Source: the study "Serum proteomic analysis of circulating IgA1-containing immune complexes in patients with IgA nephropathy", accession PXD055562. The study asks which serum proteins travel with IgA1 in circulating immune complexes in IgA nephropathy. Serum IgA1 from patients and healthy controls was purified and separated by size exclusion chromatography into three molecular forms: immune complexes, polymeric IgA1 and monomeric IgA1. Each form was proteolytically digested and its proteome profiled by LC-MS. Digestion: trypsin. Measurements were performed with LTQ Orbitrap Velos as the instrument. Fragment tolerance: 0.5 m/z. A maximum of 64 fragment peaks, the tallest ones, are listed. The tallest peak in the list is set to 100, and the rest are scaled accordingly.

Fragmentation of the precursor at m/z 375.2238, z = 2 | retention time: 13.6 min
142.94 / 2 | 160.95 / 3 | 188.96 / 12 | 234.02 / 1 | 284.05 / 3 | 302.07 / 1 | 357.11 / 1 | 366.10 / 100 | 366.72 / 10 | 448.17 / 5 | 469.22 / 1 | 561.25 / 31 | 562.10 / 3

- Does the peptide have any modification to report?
  No, nothing to report.

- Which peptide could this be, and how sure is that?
  STLTLSK
How sure: 0.95
Other possibilities: none close

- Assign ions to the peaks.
  a_2 = 160.95; b_2 = 188.96; y_2 = 234.02; b_3-H2O = 284.05; b_3 = 302.07; parent-H2O^2 = 366.10; y_4 = 448.17; y_5 = 561.25; y_5 M+1 = 562.10

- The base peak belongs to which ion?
  m/z: 366.10 | Ion: parent-H2O^2 | Description: the whole peptide after loss of water

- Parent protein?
  Immunoglobulin kappa constant (IGKC, P01834), residues 70 to 76; number of other genes with the same peptide: 1.

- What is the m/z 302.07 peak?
  m/z 302.07 corresponds to b_3, i.e. the first 3 residues (STL), charge 1+.